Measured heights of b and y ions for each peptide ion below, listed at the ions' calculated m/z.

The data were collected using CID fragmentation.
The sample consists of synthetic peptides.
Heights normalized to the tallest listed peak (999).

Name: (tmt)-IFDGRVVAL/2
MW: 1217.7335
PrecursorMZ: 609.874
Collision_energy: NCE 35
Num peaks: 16
203.139 10 y2
343.254 250 b1
365.216 20 y7^2
401.276 10 y4
409.740 180 b5^2
459.274 100 b6^2
490.323 210 b2
508.808 200 b7^2
544.327 260 b8^2
557.377 30 y5
605.350 140 b3
614.398 999 y6
662.371 20 b4
729.425 60 y7
876.494 290 y8
1016.609 10 b7

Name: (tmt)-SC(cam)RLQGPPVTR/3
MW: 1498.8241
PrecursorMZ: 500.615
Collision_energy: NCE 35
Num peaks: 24
175.119 185 y1
276.167 37 y2
285.174 99 y5^2
313.685 12 y6^2
317.202 247 b1
373.713 25 b4^2
375.235 25 y3
377.714 12 y7^2
434.256 37 y8^2
437.742 136 b5^2
466.253 518 b6^2
472.288 296 y4
477.233 160 b2
512.307 49 y9^2
514.779 160 b7^2
563.305 111 b8^2
569.341 296 y5
592.322 99 y10^2
612.840 999 b9^2
626.362 432 y6
633.334 25 b3
663.364 938 b10^2
754.421 99 y7
867.505 86 y8

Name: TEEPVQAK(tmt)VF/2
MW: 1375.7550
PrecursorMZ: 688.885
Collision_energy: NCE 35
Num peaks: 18
231.098 70 b2
265.155 20 y2
360.140 120 b3
411.258 30 y5^2
457.193 30 b4
509.318 999 y7^2
556.261 80 b5
556.811 300 b8^2
573.840 500 y8^2
606.345 669 b9^2
622.413 260 y3
693.450 80 y4
755.357 120 b7
821.508 210 y5
920.577 20 y6
1017.629 380 y7
1112.615 30 b8
1146.672 50 y8

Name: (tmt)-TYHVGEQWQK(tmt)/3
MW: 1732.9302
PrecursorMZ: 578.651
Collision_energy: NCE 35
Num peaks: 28
252.671 10 y2^2
316.174 330 b3^2
331.218 20 b1
345.710 50 y3^2
365.708 160 b4^2
376.276 619 y1
394.219 180 b5^2
409.740 40 y4^2
458.740 370 b6^2
474.261 10 y5^2
494.281 190 b2
502.772 30 y6^2
504.334 809 y2
522.769 999 b7^2
552.306 170 y7^2
615.809 509 b8^2
631.340 619 b3
679.838 450 b9^2
690.414 769 y3
702.367 20 y9^2
730.409 220 b4
787.430 70 b5
818.472 160 y4
916.473 120 b6
947.515 30 y5
1004.536 140 y6
1044.531 70 b7
1230.610 10 b8

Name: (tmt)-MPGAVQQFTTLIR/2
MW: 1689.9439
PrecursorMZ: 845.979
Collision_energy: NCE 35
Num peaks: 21
361.211 250 b1
502.335 20 y4
515.285 20 b3
586.322 90 b4
603.382 40 y5
665.878 190 y12^2
685.390 90 b5
750.451 60 y6
813.449 210 b6
878.509 70 y7
941.508 50 b7
1006.568 140 y8
1088.576 30 b8
1105.636 70 y9
1176.674 30 y10
1189.624 20 b9
1233.695 50 y11
1290.671 20 b10
1330.748 999 y12
1403.755 20 b11
1516.839 40 b12

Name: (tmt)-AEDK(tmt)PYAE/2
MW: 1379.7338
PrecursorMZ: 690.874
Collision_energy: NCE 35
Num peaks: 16
301.207 80 b1
418.739 20 y5^2
430.250 130 b2
451.771 220 b4^2
476.253 20 y6^2
479.214 50 y4
500.297 40 b5^2
540.774 30 y7^2
545.277 999 b3
581.829 579 b6^2
617.348 490 b7^2
836.472 799 y5
902.535 90 b4
951.498 80 y6
1080.541 60 y7
1162.651 10 b6

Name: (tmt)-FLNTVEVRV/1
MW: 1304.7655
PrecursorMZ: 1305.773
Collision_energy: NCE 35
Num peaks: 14
373.256 50 y3
377.239 20 b1
490.323 60 b2
502.298 30 y4
601.367 30 y5
604.366 150 b3
702.414 40 y6
705.413 190 b4
804.482 340 b5
816.457 40 y7
929.541 80 y8
933.524 999 b6
1032.593 549 b7
1188.694 789 b8

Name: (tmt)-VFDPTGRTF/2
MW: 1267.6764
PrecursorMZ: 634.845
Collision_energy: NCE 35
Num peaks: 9
329.239 40 b1
476.307 20 b2
501.782 50 b7^2
552.306 30 b8^2
591.334 999 b3
678.357 909 y6
789.434 10 b5
793.384 10 y7
940.452 40 y8

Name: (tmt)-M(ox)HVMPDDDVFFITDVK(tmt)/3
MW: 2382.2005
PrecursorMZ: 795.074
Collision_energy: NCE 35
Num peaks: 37
372.690 10 b4^2
376.276 360 y1
377.206 70 b1
402.755 10 y5^2
475.344 300 y2
476.289 70 y6^2
478.730 20 b6^2
514.265 20 b2
536.244 50 b7^2
549.823 40 y7^2
590.371 330 y3
593.757 190 b8^2
599.358 10 y8^2
613.333 20 b3
643.291 480 b9^2
691.419 659 y4
714.385 10 y10^2
716.826 999 b10^2
744.373 170 b4
771.898 50 y11^2
804.503 250 y5
820.424 70 y12^2
846.902 380 b12^2
885.945 20 y13^2
897.426 350 b13^2
935.479 20 y14^2
951.571 150 y6
954.939 739 b14^2
956.453 150 b6
1004.008 60 y15^2
1004.473 679 b15^2
1098.640 110 y7
1186.507 20 b8
1197.708 20 y8
1285.575 50 b9
1312.735 10 y9
1432.644 100 b10

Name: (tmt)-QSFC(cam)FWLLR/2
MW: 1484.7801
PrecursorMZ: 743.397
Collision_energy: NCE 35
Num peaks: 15
288.203 60 y2
358.229 390 b1
401.287 80 y3
445.261 210 b2
564.787 100 y8^2
587.366 180 y4
592.329 190 b3
752.360 370 b4
894.465 260 y6
899.428 999 b5
1041.534 340 y7
1085.508 669 b6
1128.566 939 y8
1198.592 599 b7
1311.676 390 b8

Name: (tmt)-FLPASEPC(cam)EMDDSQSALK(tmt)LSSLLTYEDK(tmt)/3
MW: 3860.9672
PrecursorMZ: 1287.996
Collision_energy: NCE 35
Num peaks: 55
376.276 200 y1
377.239 140 b1
490.323 420 b2
491.303 140 y2
499.274 20 y6^2
587.375 20 b3
620.345 80 y3
642.848 10 y9^2
658.413 170 b4
745.445 110 b5
783.409 150 y4
874.487 430 b6
878.019 120 y11^2
884.456 320 y5
934.561 90 y12^2
970.079 110 y13^2
971.540 40 b7
997.540 270 y6
1013.595 130 y14^2
1077.625 80 y15^2
1110.624 150 y7
1121.141 450 y16^2
1131.571 60 b8
1178.654 539 y17^2
1197.656 170 y8
1233.108 190 b18^2
1236.168 180 y18^2
1260.613 140 b9
1289.650 40 b19^2
1301.688 30 y19^2
1333.166 50 b20^2
1366.209 30 y20^2
1376.682 60 b21^2
1391.654 50 b10
1397.773 280 y10
1433.224 80 b22^2
1446.225 40 y21^2
1489.766 210 b23^2
1494.751 739 y22^2
1506.681 210 b11
1540.290 30 b24^2
1559.272 20 y23^2
1602.788 150 y24^2
1621.708 330 b12
1638.307 60 y25^2
1686.343 80 b26^2
1686.833 999 y26^2
1708.740 20 b13
1743.375 290 y27^2
1755.030 100 y11
1836.798 40 b14
1868.115 60 y12
1923.830 10 b15
1939.152 30 y13
1994.867 10 b16